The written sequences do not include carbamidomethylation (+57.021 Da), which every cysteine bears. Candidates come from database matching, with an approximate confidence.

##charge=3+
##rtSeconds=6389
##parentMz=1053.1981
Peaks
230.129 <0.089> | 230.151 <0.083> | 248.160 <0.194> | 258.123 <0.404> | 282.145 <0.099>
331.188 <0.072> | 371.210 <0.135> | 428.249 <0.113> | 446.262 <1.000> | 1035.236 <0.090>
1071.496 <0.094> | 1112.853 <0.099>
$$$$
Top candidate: AWLYEDGVHPHAEKNPRPLVWTDPTTK 0.60
Measured neutral mass: 3156.572 Da
Peak annotations: a2 = 230.129, y2-H2O = 230.151, y2 = 248.160, b2 = 258.123, b3 = 371.210, y4-H2O = 428.249, y4 = 446.262, b9 = 1071.496

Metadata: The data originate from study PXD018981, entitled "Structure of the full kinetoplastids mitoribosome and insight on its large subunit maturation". Species in the dataset: Leishmania tarentolae and Trypanosoma cruzi cruzi. Protease: trypsin. Analysis was carried out on Q Exactive.